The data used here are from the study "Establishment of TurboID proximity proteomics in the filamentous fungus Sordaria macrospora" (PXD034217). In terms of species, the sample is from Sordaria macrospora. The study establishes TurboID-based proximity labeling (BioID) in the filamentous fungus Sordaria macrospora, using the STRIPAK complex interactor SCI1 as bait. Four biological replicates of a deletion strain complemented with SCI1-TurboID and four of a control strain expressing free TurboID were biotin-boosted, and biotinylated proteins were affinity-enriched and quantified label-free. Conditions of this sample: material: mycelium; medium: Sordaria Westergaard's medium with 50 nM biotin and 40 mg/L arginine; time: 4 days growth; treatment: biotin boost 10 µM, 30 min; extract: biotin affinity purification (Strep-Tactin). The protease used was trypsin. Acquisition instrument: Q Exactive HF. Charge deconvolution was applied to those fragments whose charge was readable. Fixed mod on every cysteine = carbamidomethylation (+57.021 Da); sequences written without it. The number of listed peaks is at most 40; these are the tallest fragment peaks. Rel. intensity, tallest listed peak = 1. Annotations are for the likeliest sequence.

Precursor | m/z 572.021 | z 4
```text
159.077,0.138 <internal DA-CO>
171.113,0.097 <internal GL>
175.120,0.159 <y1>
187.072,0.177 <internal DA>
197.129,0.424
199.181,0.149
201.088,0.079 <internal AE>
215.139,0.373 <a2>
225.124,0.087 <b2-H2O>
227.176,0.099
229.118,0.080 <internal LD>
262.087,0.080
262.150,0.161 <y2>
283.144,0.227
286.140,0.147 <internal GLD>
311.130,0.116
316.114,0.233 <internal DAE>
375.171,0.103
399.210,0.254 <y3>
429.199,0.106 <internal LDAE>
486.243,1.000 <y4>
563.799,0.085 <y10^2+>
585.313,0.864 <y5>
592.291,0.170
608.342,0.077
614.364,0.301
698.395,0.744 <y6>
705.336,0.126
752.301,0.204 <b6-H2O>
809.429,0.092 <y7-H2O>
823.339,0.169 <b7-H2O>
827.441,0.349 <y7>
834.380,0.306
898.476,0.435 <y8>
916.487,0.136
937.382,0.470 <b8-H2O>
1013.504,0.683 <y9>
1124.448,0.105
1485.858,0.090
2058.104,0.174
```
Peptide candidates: {"EIETHCANFGLDAELVSHSR": 0.99}
Calculated monoisotopic mass: 2284.0542 Da; Share of listed intensity explained: 73%; Bonds covered: 10 of 19; Species: Sordaria macrospora; Neutral mass: 2284.055 Da; Order not fixed by the main ion series: E1-G10